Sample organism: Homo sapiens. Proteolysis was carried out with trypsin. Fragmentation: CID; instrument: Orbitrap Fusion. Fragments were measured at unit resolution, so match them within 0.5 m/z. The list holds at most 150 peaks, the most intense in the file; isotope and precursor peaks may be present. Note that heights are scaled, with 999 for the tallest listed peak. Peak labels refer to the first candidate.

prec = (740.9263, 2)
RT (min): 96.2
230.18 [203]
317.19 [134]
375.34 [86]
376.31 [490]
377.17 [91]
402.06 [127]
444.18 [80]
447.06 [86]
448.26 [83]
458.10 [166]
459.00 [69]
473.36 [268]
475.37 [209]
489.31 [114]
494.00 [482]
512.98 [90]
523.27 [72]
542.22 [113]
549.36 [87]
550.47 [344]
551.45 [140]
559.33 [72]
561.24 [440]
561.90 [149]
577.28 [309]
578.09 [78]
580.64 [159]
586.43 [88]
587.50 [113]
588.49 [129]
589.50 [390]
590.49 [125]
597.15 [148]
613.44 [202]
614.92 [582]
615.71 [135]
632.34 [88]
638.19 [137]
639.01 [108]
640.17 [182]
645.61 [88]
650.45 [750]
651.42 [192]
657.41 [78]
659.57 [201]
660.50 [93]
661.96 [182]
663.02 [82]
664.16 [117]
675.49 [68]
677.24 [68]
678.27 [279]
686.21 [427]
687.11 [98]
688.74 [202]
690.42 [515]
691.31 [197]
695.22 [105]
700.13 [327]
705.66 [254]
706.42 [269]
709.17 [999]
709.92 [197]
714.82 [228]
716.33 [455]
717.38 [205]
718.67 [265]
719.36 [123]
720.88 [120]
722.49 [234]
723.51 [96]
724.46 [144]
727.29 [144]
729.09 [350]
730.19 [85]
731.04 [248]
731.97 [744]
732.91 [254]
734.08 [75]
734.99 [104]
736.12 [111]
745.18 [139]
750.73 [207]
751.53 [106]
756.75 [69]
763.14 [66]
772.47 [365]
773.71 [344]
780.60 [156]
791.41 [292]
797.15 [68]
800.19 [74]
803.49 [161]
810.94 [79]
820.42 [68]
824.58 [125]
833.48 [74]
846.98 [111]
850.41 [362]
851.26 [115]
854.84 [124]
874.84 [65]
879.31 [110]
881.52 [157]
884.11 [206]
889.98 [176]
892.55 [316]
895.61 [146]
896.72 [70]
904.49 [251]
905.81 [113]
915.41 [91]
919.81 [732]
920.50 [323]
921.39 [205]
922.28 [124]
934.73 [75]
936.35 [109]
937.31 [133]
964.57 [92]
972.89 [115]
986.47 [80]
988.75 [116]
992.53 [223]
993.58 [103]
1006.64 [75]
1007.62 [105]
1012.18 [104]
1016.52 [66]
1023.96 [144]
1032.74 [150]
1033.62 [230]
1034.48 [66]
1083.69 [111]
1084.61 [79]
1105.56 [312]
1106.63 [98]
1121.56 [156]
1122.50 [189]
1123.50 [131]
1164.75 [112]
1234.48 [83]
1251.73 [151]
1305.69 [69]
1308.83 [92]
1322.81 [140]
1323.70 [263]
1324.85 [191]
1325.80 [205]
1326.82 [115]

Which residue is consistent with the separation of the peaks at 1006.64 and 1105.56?
The interval measures 98.92 and matches valine (V), residue mass 99.07.

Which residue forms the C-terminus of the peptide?
Lysine, written K.

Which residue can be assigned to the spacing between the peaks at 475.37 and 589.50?
A difference of 114.13 is observed; it matches asparagine (N), residue mass 114.04.

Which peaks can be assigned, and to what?
y1 at 376.31 | y2 at 475.37 | y3 at 589.50 | y4 at 690.42 | y5 at 803.49 | y6 at 904.49 | y7 at 1033.62 | y8 at 1164.75 | b1 at 317.19 | b2 at 448.26 | b3 at 577.28 | b4 at 678.27 | b5 at 791.41 | b6 at 892.55 | b7 at 1006.64 | b8 at 1105.56 | y7-NH3 at 1016.52 | b3-H2O at 559.33 | a3 at 549.36 | precursor-H2O++ at 731.97 | y1 13C at 377.17 | b3 13C at 578.09 | y3 13C at 590.49 | y4 13C at 691.31 | y7 13C at 1034.48 | b8 13C at 1106.63

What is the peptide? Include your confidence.
[TMT6plex]-SMETITNVK[TMT6plex], probability 0.99